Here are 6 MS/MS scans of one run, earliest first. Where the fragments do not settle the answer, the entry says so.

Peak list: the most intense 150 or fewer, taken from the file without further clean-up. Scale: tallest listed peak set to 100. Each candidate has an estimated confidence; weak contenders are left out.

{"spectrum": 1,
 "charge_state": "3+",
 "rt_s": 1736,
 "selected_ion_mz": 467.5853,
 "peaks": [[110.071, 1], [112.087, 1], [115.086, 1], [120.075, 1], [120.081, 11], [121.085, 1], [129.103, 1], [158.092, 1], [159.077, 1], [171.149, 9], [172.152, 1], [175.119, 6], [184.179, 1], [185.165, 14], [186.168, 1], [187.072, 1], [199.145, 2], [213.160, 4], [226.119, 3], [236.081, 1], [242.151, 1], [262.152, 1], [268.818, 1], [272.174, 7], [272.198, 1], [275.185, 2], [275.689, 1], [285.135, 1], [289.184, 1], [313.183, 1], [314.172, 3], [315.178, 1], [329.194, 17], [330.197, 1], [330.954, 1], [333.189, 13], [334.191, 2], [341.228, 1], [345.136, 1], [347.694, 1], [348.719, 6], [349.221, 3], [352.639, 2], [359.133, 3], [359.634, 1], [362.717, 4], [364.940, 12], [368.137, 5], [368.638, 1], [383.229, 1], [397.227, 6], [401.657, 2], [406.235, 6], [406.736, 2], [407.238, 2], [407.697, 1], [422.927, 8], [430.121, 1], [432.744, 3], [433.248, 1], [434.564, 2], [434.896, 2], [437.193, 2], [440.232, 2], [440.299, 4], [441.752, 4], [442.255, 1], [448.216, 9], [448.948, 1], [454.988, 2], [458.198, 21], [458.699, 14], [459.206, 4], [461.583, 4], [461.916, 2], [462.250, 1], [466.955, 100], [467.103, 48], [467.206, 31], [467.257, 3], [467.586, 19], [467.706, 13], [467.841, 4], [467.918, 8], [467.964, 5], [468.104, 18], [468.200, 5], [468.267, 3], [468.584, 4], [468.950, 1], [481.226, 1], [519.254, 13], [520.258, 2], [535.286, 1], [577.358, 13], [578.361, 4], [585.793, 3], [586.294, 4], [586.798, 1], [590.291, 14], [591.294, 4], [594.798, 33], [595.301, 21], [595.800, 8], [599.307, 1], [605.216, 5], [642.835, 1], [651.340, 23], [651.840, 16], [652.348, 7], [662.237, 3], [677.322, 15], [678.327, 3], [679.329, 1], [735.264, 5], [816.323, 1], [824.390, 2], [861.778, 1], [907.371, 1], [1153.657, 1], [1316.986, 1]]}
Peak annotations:
Imm-H: 110.07
Imm-R-NH3: 112.09
Imm-F: 120.08
Imm-F isotope: 121.09
y1-NH3: 158.09
SA internal: 159.08
y1: 175.12
a2: 185.17
a2 isotope: 186.17
AD internal: 187.07
b2: 213.16
y2: 262.15
HF internal: 285.14
b5++: 289.18
y3-H2O: 315.18
y3: 333.19
y3 isotope: 334.19
LAR internal: 341.23
b6++: 362.72
b7-H2O++: 397.23
b7++: 406.24
b7++ isotope: 406.74
b7++ 2nd isotope: 407.24
b8-H2O++: 432.74
b8-H2O++ isotope: 433.25
y12+++: 434.56
y12+++ isotope: 434.90
b4: 440.30
b8++: 441.75
b8++ isotope: 442.26
y4: 448.22
prec-H2O+++: 461.58
prec-H2O+++ isotope: 461.92
prec-H2O+++ 2nd isotope: 462.25
prec+++: 467.59
prec+++ isotope: 467.92
y9++: 481.23
y5: 519.25
y5 isotope: 520.26
b5: 577.36
b5 isotope: 578.36
y11-H2O++: 585.79
y11-H2O++ isotope: 586.29
y11-H2O++ 2nd isotope: 586.80
y6: 590.29
y6 isotope: 591.29
y11++: 594.80
y11++ isotope: 595.30
y11++ 2nd isotope: 595.80
y12++: 651.34
y12++ isotope: 651.84
y7: 677.32
y7 isotope: 678.33
y7 2nd isotope: 679.33
y8: 824.39
Best hit: VLARHFSAADASR
Posterior probability: 0.99
Order not fixed by the main ion series: A3-R4

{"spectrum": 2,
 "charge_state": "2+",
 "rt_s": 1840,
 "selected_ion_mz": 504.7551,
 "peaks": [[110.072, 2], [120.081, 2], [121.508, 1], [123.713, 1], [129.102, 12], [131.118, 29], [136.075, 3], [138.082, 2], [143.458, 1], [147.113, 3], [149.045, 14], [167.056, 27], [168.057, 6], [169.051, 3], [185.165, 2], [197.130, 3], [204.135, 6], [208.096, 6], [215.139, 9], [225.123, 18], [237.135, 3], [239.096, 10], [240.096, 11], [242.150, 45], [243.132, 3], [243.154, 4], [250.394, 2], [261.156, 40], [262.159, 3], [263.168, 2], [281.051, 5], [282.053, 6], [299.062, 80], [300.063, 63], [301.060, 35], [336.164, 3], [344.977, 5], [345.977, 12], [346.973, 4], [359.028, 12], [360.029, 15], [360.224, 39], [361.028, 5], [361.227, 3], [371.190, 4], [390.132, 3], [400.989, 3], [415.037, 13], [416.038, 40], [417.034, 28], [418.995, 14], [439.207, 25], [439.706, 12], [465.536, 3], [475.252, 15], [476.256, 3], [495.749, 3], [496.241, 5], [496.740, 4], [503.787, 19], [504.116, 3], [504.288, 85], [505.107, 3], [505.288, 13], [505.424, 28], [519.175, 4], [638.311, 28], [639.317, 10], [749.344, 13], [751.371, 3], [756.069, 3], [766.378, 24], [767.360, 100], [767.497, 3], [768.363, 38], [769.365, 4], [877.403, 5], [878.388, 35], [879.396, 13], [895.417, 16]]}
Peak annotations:
y1-H2O: 129.10
Imm-Y: 136.08
y1: 147.11
y2: 204.14
b2-NH3: 225.12
b2: 242.15
b2 isotope: 243.15
y3: 261.16
y3 isotope: 262.16
y4: 360.22
y4 isotope: 361.23
b3: 371.19
y8-H2O++: 439.21
y8-H2O++ isotope: 439.71
y5: 475.25
y5 isotope: 476.26
prec-H2O++: 495.75
prec-NH3++: 496.24
prec-NH3++ isotope: 496.74
y6: 638.31
y6 isotope: 639.32
y7-H2O: 749.34
y7: 767.36
y7 isotope: 768.36
y7 2nd isotope: 769.37
y8-H2O: 877.40
y8-NH3: 878.39
y8-NH3 isotope: 879.40
y8: 895.42
Best hit: LQEYN(+0.98)VGGK
Posterior probability: 0.99
Order not fixed by the main ion series: none

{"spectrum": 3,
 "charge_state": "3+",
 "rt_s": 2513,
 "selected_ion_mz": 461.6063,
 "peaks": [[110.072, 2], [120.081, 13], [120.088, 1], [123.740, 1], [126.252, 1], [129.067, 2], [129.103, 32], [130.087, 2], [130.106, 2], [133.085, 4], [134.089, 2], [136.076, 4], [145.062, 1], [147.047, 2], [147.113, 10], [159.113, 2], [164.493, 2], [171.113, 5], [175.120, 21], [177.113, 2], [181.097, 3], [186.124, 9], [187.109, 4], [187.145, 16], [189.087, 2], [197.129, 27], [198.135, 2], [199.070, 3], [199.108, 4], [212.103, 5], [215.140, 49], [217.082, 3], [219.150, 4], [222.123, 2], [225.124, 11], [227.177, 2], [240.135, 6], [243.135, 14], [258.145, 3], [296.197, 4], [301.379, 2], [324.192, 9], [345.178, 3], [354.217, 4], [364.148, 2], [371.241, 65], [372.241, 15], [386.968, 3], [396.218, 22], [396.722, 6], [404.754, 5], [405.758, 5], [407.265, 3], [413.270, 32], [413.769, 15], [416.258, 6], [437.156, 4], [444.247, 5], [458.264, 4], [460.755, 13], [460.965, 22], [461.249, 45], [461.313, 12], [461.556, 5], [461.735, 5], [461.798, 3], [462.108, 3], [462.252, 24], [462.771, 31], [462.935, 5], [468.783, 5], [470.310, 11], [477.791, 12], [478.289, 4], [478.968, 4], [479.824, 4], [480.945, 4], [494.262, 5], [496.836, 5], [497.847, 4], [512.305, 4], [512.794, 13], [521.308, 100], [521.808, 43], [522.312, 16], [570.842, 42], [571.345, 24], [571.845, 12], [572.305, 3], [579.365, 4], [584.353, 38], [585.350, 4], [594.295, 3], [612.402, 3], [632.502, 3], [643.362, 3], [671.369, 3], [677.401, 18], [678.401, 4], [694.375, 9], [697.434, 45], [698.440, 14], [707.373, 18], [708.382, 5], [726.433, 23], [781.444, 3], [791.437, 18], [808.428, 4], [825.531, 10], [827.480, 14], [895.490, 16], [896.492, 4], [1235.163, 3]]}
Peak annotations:
VS-CO internal: 159.11
y1: 175.12
y3++: 186.12
VS internal: 187.11
SE-CO internal: 189.09
VP internal: 197.13
VP internal isotope: 198.14
SE-H2O internal: 199.07
a2: 215.14
SE internal: 217.08
b2-H2O: 225.12
EK-H2O internal: 240.14
b2: 243.14
EK internal: 258.15
VPV internal: 296.20
b3-H2O: 324.19
SEK internal: 345.18
y3-NH3: 354.22
y3: 371.24
y3 isotope: 372.24
y7-NH3++: 404.75
y7++: 413.27
y7++ isotope: 413.77
VSEK internal: 444.25
SEKL internal: 458.26
y8-H2O++: 468.78
y4: 470.31
y8++: 477.79
y8++ isotope: 478.29
y9-H2O++: 512.31
y9-NH3++: 512.79
y9++: 521.31
y9++ isotope: 521.81
y9++ 2nd isotope: 522.31
y10++: 570.84
y10++ isotope: 571.35
y10++ 2nd isotope: 571.85
y5: 584.35
y5 isotope: 585.35
y6: 697.43
y6 isotope: 698.44
b7-H2O: 781.44
y7: 825.53
b8-H2O: 895.49
b8-H2O isotope: 896.49
Best hit: Q(+0.98)LVSEKLNVPVR
Posterior probability: 0.99
Order not fixed by the main ion series: Q1-L2, P10-V11

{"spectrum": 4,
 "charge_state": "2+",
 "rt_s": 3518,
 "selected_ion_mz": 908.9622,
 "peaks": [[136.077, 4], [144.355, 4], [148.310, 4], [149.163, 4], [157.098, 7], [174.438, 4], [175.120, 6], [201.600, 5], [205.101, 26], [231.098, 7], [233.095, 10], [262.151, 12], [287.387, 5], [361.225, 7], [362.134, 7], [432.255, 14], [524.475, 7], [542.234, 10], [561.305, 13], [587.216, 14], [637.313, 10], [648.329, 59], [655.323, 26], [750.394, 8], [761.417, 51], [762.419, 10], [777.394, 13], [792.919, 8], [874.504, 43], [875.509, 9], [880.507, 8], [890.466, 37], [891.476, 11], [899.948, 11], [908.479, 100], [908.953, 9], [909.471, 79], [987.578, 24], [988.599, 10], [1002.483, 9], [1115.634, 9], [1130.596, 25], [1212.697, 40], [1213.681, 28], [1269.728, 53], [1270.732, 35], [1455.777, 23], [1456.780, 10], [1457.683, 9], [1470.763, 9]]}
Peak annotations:
y1: 175.12
a2: 205.10
b2: 233.10
y2: 262.15
y3: 361.23
b3: 362.13
y4: 432.26
y5: 561.31
b6-H2O: 587.22
y6: 648.33
y7: 761.42
y7 isotope: 762.42
y15++: 792.92
y8: 874.50
y8 isotope: 875.51
prec-H2O++: 899.95
y9: 987.58
y10: 1115.63
y11: 1212.70
y12: 1269.73
y12 isotope: 1270.73
y14: 1455.78
y14 isotope: 1456.78
Best hit: TMQ(+0.98)GEGPQLLLSEAVSR
Posterior probability: 0.99
Order not fixed by the main ion series: T1-M2, G4-E5

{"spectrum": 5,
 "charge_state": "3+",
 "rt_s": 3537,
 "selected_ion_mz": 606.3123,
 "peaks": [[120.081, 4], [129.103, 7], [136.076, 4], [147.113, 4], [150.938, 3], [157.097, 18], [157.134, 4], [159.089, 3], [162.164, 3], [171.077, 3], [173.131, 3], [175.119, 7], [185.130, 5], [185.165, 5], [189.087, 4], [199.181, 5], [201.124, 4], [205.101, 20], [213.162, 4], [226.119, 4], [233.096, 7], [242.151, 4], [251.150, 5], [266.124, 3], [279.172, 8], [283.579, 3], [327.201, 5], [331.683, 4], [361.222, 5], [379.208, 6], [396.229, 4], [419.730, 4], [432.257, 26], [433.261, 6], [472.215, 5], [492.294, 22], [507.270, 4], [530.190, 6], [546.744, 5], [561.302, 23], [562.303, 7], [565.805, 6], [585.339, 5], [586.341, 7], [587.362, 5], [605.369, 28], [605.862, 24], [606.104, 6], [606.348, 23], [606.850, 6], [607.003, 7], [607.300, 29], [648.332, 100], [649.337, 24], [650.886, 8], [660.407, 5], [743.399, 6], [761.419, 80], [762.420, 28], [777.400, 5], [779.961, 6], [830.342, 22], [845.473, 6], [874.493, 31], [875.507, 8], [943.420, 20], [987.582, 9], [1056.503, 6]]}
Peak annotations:
y1: 175.12
LS internal: 201.12
a2: 205.10
PQ internal: 226.12
b2: 233.10
QL internal: 242.15
y3: 361.22
y4: 432.26
y4 isotope: 433.26
b5-H2O: 530.19
y5: 561.30
y5 isotope: 562.30
y6: 648.33
y6 isotope: 649.34
y7-H2O: 743.40
y7: 761.42
y7 isotope: 762.42
b8: 830.34
y8: 874.49
b9: 943.42
y9: 987.58
b10: 1056.50
Best hit: TMQ(+0.98)GEGPQLLLSEAVSR
Posterior probability: 0.80
Alternative assignments: TMQGEGPQ(+0.98)LLLSEAVSR (confidence 0.15)

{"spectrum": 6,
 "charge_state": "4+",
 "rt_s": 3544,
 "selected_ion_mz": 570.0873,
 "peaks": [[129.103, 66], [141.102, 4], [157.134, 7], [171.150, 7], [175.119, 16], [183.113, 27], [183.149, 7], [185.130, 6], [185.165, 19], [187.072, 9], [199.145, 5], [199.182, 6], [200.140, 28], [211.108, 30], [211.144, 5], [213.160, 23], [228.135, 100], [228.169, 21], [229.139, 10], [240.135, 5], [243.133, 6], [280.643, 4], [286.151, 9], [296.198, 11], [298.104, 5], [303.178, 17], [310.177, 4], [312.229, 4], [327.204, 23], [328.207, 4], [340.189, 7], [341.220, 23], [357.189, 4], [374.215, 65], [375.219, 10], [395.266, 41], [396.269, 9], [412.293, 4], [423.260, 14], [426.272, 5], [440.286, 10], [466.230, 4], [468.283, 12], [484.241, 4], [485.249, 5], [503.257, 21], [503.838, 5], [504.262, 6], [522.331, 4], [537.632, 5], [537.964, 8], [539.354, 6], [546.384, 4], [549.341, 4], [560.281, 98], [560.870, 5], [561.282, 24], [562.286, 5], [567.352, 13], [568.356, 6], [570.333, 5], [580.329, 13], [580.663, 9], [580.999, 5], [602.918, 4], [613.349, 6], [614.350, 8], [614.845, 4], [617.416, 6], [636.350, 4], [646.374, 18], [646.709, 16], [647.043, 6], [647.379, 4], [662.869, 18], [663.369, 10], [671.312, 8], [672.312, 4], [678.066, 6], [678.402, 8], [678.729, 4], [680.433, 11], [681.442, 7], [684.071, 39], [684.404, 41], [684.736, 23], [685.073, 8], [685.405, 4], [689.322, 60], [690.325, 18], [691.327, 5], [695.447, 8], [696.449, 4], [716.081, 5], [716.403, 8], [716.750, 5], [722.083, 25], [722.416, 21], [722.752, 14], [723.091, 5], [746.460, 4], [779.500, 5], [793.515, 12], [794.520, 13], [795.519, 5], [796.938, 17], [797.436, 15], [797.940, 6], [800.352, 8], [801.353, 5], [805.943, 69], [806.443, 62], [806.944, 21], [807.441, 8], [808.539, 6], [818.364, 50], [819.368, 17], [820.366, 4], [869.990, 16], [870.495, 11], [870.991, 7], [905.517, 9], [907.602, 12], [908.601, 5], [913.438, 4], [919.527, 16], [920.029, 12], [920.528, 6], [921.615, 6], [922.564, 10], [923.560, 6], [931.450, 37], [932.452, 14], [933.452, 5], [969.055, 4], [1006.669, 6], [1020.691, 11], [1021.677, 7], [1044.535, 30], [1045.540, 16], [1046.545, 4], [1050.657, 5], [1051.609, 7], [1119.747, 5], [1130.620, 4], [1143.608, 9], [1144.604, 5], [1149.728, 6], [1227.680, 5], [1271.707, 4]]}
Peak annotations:
VV-CO internal: 171.15
y1: 175.12
PL-CO internal: 183.15
LV-CO internal: 185.17
EG internal: 187.07
VV internal: 199.15
a2: 200.14
b2-NH3: 211.11
PL internal: 211.14
LV internal: 213.16
b2: 228.14
VK internal: 228.17
b2 isotope: 229.14
LE internal: 243.13
y5++: 280.64
y2-NH3: 286.15
y2: 303.18
LVV internal: 312.23
NLV internal: 327.20
NLV internal isotope: 328.21
PLE internal: 340.19
b3: 341.22
y3-NH3: 357.19
y3: 374.22
y3 isotope: 375.22
a4: 412.29
b4-NH3: 423.26
NLVV internal: 426.27
b4: 440.29
y8++: 466.23
KPLE internal: 468.28
y4-H2O: 485.25
y4: 503.26
y4 isotope: 504.26
b5-NH3: 522.33
y14+++: 537.63
y14+++ isotope: 537.96
b5: 539.35
y5: 560.28
y5 isotope: 561.28
y5 2nd isotope: 562.29
PLEKV internal: 567.35
PLEKV internal isotope: 568.36
y15+++: 580.33
y15+++ isotope: 580.66
y15+++ 2nd isotope: 581.00
y16+++: 613.35
y11++: 636.35
y17+++: 646.37
y17+++ isotope: 646.71
y17+++ 2nd isotope: 647.04
y17+++ 3rd isotope: 647.38
y6-H2O: 671.31
y6-H2O isotope: 672.31
PLEKVL internal: 680.43
PLEKVL internal isotope: 681.44
y18+++: 684.07
y18+++ isotope: 684.40
y18+++ 2nd isotope: 684.74
y18+++ 3rd isotope: 685.07
y6: 689.32
y6 isotope: 690.33
y6 2nd isotope: 691.33
y19+++: 722.08
y19+++ isotope: 722.42
y19+++ 2nd isotope: 722.75
y19+++ 3rd isotope: 723.09
y14-H2O++: 796.94
y14-H2O++ isotope: 797.44
y14-H2O++ 2nd isotope: 797.94
y7-H2O: 800.35
y7-H2O isotope: 801.35
y14++: 805.94
y14++ isotope: 806.44
y14++ 2nd isotope: 806.94
y14++ 3rd isotope: 807.44
y7: 818.36
y7 isotope: 819.37
y7 2nd isotope: 820.37
y15++: 869.99
y15++ isotope: 870.50
y15++ 2nd isotope: 870.99
y8-H2O: 913.44
y16++: 919.53
y16++ isotope: 920.03
y16++ 2nd isotope: 920.53
y8: 931.45
y8 isotope: 932.45
y8 2nd isotope: 933.45
y17++: 969.06
y9: 1044.54
y9 isotope: 1045.54
y9 2nd isotope: 1046.55
y10: 1143.61
y10 isotope: 1144.60
y11: 1271.71
Best hit: LNLVVKPLEKVLLEEGEAQR
Posterior probability: 0.99
Order not fixed by the main ion series: P7-E9

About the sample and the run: The specimen is from Homo sapiens. Cleavage enzyme: trypsin. Fragmentation: HCD.